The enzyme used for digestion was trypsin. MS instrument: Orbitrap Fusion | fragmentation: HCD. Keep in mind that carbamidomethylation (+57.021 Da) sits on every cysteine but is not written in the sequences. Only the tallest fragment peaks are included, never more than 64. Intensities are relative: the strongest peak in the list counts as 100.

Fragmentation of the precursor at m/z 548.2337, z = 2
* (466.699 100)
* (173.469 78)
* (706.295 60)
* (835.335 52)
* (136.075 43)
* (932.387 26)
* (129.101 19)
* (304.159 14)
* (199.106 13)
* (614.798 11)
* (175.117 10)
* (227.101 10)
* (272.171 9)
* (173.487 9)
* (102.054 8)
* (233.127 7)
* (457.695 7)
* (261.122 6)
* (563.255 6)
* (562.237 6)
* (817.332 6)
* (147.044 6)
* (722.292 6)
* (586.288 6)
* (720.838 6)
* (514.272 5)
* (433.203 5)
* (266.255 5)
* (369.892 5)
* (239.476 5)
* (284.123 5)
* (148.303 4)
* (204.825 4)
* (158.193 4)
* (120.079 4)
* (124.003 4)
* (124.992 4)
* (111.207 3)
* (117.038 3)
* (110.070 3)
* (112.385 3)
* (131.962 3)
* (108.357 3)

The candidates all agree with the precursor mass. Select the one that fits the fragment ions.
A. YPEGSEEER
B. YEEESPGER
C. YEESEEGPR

Answer: A, YPEGSEEER.

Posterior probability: 99%
Assigned peaks:
175.117,y1
304.159,y2
433.203,y3
562.237,y4
706.295,y6
835.335,y7
932.387,y8
466.699,y8 2+
261.122,b2
817.332,y7-H2O
457.695,y8-H2O 2+
233.127,a2
199.106,int. PE-CO
227.101,int. PE
284.123,int. PEG
102.054,imm E
136.075,imm Y